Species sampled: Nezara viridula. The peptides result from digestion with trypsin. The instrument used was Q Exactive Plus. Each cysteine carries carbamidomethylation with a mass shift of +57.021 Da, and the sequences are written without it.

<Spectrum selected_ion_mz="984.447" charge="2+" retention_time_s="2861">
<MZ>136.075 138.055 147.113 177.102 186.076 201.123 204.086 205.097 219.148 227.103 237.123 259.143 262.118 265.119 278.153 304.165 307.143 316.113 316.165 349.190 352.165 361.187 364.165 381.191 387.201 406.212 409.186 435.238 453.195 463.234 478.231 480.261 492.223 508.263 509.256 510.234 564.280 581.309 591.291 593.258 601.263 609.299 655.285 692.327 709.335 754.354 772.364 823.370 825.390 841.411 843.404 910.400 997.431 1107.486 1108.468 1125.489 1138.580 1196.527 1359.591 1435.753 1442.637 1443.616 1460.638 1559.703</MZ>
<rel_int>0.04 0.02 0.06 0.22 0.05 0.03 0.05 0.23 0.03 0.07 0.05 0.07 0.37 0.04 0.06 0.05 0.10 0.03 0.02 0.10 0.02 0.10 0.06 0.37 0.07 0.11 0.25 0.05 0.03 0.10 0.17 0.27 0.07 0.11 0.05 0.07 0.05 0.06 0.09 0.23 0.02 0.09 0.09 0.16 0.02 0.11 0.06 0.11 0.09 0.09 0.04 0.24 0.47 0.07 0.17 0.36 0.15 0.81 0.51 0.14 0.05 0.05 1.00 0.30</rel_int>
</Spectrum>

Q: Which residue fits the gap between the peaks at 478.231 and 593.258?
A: gap=115.027; residue=aspartate (D); residue mass=115.027

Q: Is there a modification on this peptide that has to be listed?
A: No modifications to list.

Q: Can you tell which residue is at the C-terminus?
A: Lysine (K).

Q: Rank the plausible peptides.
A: GFGFVTYAQSSMVDEAMK
Assignment confidence: 0.99

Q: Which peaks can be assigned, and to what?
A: 136.075 immonium Y | 147.113 y1 | 177.102 a2 | 201.123 VT internal | 205.097 b2 | 237.123 TY-CO internal | 262.118 b3 | 265.119 TY internal | 278.153 y2 | 304.165 GFV internal | 316.113 DEA internal | 349.190 y3 | 352.165 FGF internal | 381.191 a4 | 409.186 b4 | 478.231 y4 | 581.309 a6 | 591.291 b6-H2O | 593.258 y5 | 609.299 b6 | 692.327 y6 | 754.354 b7-H2O | 772.364 b7 | 823.370 y7 | 825.390 b8-H2O | 843.404 b8 | 910.400 y8 | 997.431 y9 | 1107.486 y10-H2O | 1108.468 y10-NH3 | 1125.489 y10 | 1196.527 y11 | 1359.591 y12 | 1442.637 y13-H2O | 1443.616 y13-NH3 | 1460.638 y13 | 1559.703 y14

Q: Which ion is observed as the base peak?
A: Peak m/z 1460.638 -> y13: the last 13 residues (TYAQSSMVDEAMK), charge 1+.

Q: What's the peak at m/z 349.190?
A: That peak, m/z 349.190, is y3: the last 3 residues (AMK), charge 1+.